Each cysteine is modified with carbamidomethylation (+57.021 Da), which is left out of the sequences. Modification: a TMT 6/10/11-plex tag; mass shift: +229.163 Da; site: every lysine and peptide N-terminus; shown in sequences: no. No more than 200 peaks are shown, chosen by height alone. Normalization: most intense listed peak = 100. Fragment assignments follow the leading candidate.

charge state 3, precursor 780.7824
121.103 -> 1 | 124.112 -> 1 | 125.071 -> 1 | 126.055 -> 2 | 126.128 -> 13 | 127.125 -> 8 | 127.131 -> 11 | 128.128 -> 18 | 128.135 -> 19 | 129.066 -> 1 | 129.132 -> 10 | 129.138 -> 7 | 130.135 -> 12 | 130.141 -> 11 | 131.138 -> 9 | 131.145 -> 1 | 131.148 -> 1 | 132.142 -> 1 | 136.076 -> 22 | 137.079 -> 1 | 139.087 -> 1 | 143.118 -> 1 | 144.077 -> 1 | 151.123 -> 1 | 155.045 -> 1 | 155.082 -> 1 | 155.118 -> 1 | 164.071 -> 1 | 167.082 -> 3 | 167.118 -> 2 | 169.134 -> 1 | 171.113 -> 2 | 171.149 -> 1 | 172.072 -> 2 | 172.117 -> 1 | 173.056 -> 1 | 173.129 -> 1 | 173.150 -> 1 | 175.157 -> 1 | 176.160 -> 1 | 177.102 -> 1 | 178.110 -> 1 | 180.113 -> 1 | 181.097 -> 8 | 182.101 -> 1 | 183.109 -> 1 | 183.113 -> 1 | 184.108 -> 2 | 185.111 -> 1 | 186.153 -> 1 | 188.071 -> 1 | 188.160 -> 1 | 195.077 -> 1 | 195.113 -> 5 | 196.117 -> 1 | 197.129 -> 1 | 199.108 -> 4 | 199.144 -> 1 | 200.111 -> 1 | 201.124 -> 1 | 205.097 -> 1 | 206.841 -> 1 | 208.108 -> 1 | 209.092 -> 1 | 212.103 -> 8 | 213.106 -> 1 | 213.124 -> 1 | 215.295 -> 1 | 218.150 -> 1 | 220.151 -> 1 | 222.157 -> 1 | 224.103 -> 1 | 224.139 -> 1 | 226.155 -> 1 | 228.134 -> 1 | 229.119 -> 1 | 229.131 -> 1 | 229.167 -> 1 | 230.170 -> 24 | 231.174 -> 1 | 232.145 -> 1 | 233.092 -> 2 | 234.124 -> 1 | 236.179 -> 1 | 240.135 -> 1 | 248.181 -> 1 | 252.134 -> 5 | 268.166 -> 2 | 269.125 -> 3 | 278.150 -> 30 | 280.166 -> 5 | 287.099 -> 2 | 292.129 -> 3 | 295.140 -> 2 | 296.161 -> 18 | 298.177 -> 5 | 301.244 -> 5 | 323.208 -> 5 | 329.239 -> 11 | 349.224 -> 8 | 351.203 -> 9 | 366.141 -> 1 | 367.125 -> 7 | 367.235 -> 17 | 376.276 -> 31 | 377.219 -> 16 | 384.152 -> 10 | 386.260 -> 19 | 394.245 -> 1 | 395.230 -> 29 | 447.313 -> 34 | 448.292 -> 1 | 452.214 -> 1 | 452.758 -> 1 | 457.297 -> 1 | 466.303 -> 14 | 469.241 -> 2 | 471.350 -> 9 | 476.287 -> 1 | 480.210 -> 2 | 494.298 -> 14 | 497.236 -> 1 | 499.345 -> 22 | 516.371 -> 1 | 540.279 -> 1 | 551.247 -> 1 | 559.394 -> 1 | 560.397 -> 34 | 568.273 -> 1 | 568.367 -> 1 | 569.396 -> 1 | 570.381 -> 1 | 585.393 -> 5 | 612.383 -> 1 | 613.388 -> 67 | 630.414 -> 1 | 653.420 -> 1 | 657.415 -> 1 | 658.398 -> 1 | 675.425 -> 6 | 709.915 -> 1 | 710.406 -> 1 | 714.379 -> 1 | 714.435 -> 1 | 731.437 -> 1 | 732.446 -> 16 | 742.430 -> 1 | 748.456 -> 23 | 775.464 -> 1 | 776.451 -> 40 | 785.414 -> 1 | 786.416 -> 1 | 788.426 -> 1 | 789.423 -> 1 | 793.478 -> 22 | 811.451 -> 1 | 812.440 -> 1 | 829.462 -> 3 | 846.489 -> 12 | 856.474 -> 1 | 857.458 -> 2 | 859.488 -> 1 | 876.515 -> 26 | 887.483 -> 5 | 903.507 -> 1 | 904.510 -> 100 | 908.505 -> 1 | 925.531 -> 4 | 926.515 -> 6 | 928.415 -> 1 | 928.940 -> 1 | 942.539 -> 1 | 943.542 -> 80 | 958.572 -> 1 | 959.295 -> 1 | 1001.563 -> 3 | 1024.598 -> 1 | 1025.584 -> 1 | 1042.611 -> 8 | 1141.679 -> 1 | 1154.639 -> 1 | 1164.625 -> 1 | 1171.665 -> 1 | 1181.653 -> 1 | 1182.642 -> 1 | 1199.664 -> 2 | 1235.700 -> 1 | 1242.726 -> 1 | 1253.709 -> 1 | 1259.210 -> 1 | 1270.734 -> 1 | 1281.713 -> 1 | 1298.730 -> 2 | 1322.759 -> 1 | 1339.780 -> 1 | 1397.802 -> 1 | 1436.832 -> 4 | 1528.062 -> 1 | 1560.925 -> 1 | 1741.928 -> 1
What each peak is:
y(1): 376.276
y(2): 447.313
y(3): 560.397
y(4): 675.425
y(5): 732.446
y(6): 846.489
y(7): 943.542
y(8): 1042.611
y(9): 1141.679
y(10): 1242.726
y(11): 1339.780
y(12): 1436.832
b(1): 329.239
b(2): 386.260
b(3): 499.345
b(4): 613.388
b(5): 776.451
b(6): 904.510
b(7): 1001.563
b(9): 1199.664
b(10): 1298.730
b(11): 1397.802
y(4)-H2O: 657.415
y(4)-NH3: 658.398
y(5)-H2O: 714.435
y(6)-NH3: 829.462
y(7)-H2O: 925.531
y(7)-NH3: 926.515
y(8)-H2O: 1024.598
y(8)-NH3: 1025.584
y(11)-NH3: 1322.759
y(12)-H2O++: 709.915
y(12)-NH3++: 710.406
b(6)-NH3: 887.483
b(9)-H2O: 1181.653
b(9)-NH3: 1182.642
b(10)-NH3: 1281.713
a(1): 301.244
a(3): 471.350
a(4): 585.393
a(5): 748.456
a(6): 876.515
a(9): 1171.665
a(10): 1270.734
int GI-CO: 143.118
int NG-CO: 144.077
int PP-CO: 167.118
int VP-CO: 169.134
int GI: 171.113
int VV-CO: 171.149
int NG: 172.072
int GD: 173.056
int TV-CO: 173.129
int PT-H2O: 181.097
int TV-H2O: 183.113
int PN-CO: 184.108
int PP: 195.113
int VP: 197.129
int PT: 199.108
int VV: 199.144
int TV: 201.124
int PN: 212.103
int IN: 228.134
int DL: 229.119
int PNG: 269.125
int PPT-H2O: 278.150
int PTV-H2O: 280.166
int NGD: 287.099
int YQ: 292.129
int PPT: 296.161
int PTV: 298.177
int PNGD: 384.152
int PPTV: 395.230
int PPTVV: 494.298
int PNGDL: 497.236
int PNGDLA: 568.273
immonium Y: 136.076
whole tag: 230.170
reporter ion: 126.128
reporter ion: 127.125
reporter ion: 127.131
reporter ion: 128.128
reporter ion: 128.135
reporter ion: 129.132
reporter ion: 129.138
reporter ion: 130.135
reporter ion: 130.141
reporter ion: 131.138
reporter ion: 131.145
reporter ion: 131.148
reporter ion 13C: 132.142
immonium Y 13C: 137.079
int GI 13C: 172.117
int PT-H2O 13C: 182.101
int PN-CO 13C: 185.111
int PP 13C: 196.117
int PT 13C: 200.111
int PN 13C: 213.106
whole tag 13C: 231.174
Best hit: VGINYQPPTVVPNGDLAK
Chance of being right: 0.99
Other candidates: -
Modifications: only the fixed ones
Elemental formula: C101[13C]8H176N24[15N]2O30
Error: -0.0 ppm
Bond coverage: 17 of 17
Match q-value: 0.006
Order taken from the database: none

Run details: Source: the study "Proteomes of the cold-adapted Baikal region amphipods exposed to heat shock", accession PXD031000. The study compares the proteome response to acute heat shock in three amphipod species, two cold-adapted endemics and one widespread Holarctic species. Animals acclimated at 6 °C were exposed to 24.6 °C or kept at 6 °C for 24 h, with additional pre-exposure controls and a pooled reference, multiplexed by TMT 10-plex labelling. The sample: organism: Eulimnogammarus verrucosus; material: whole body; mixed conditions: heat shock (24.6 °C, 24 h), control 6 °C before and after exposition, pooled reference. Proteins were subjected to digestion with trypsin. Recorded on Q Exactive. Fragment peaks have been charge-reduced to 1+ wherever their charge could be determined.